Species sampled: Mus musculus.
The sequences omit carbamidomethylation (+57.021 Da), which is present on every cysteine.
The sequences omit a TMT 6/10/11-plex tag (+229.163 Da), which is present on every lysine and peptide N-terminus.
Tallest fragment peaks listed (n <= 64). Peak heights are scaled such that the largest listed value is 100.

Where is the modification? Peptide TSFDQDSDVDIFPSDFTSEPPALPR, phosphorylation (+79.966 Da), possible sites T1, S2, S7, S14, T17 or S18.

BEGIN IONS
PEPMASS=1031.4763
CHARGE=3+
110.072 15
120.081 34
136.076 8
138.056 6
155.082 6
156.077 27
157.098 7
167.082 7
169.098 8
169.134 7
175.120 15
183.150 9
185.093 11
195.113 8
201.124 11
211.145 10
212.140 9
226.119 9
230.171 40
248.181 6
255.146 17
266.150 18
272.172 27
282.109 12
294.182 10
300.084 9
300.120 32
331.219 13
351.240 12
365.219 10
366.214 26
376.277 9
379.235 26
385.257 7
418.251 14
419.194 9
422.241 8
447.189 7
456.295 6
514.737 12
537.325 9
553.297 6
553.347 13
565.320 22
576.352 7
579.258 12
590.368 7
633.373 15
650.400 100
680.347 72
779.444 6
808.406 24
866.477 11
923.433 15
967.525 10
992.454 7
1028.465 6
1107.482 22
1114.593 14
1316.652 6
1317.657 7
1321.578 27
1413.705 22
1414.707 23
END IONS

Site assignment: S7 (TSFDQDS[+79.9663]DVDIFPSDFTSEPPALPR). Modification at S7 explains b3 at 565.320, b4 at 680.347 and b5 at 808.406; modification at S2 does not. The ions b3 at 565.320, b4 at 680.347 and b5 at 808.406 fit S7 and not T1. S7 fits y12 at 1316.652 and y13 at 1413.705; the alternative, S14, fails to.

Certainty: 99%
Assignments:
120.08: imm. F
157.10: int(PS-CO)
167.08: int(PS-H2O)
169.10: int(PA)
175.12: y1
183.15: int(LP-CO)
185.09: int(PS)
195.11: int(PP)
211.15: int(LP)
230.17: cleaved tag
255.15: y2-NH3
266.15: int(PPA)
272.17: y2
282.11: int(PSD-H2O)
300.12: int(PSD)
331.22: b1
379.24: int(PPAL)
385.26: y3
418.25: b2
447.19: int(FPSD)
456.30: y4
537.33: a3
553.35: y5
565.32: b3
633.37: y6-NH3
650.40: y6
680.35: b4
779.44: y7
808.41: b5
866.48: y8
923.43: b6
967.53: y9
992.45: b7-H3PO4
1107.48: b8-H3PO4
1114.59: y10
1316.65: y12
1317.66: y12 M+1
1321.58: b10-H3PO4
1413.71: y13
1414.71: y13 M+1